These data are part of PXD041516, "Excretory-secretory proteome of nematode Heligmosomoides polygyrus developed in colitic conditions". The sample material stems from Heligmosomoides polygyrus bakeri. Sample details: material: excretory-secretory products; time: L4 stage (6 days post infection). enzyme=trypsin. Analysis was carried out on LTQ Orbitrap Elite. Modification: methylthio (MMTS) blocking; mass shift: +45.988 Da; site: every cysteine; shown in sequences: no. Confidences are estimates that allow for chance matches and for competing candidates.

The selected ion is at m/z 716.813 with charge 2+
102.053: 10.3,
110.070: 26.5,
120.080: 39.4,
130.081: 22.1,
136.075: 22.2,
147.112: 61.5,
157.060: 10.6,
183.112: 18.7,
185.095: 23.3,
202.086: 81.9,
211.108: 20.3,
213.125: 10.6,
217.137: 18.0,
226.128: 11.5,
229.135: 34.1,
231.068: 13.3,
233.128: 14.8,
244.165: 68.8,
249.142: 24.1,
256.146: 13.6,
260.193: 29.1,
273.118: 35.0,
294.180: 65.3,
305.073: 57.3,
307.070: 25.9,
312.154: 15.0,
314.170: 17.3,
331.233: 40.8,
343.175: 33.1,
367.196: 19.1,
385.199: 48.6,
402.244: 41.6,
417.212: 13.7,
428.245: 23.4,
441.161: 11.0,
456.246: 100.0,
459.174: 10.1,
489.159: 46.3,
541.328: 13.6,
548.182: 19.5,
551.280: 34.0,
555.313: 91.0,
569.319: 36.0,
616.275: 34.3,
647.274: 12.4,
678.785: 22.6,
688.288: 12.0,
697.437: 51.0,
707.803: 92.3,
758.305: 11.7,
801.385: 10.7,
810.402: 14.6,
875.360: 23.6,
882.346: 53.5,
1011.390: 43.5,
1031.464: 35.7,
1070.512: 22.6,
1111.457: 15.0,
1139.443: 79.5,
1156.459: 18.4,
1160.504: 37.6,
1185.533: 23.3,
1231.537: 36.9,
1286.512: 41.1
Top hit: SNAEETLDEQFK with a sodium ion in place of a proton (+21.982 Da); the site is not settled, 90%
Observed mass: 1431.611 Da
Ions assigned: 120.080: imm F, 147.112: y1, 273.118: b3, 294.180: y2, 551.280: y4, 616.275: y10^2, 688.288: y5, 707.803: precursor-H2O^2, 882.346: b8, 1011.390: b9, 1031.464: y8, 1139.443: b10, 1160.504: y9, 1231.537: y10, 1286.512: b11